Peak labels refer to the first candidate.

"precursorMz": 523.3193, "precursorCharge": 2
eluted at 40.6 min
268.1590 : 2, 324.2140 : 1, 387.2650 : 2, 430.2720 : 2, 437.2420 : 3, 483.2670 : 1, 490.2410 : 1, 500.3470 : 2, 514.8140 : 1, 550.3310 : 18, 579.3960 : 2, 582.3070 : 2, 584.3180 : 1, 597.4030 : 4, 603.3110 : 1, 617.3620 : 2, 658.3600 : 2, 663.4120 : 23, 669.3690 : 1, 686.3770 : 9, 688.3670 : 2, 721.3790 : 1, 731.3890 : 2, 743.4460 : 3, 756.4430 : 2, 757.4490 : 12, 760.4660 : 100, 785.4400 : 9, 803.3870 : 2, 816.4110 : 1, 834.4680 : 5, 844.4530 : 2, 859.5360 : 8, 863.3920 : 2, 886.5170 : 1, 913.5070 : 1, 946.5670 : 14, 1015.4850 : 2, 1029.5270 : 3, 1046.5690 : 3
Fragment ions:
* 437.2420 = y3 +VRY
* 550.3310 = y4 +I
* 663.4120 = y5 +L
* 760.4660 = y6 +P
* 859.5360 = y7 +V
* 430.2720 = y7++
* 946.5670 = y8 +S
* 743.4460 = y6-NH3
* 268.1590 = b3-H2O
* 514.8140 = precursor-NH3++
* 579.3960 = internal PLIVR
Leading candidate: VSVPLIVRY (very strong)
Elemental formula: C50H84N12O12
Precursor error: -8.7 ppm
Bond coverage: 6 of 8
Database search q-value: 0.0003
Protein match: Protein FAM210B, mitochondrial (FAM210B, Q96KR6)
Species: Homo sapiens
Neutral mass: 1044.624 Da

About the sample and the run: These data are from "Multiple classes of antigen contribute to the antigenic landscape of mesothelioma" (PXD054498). Source organism: Homo sapiens. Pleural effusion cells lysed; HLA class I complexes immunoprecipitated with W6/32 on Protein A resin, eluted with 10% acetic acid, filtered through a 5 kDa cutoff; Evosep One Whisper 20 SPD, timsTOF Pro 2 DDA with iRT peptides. Sample details: material: pleural effusion cells; clinical group: epithelioid malignant pleural mesothelioma; extract: HLA class I peptides (W6/32 immunoprecipitation). The peptides were measured without protease digestion. Measured on Bruker Daltonics timsTOF series.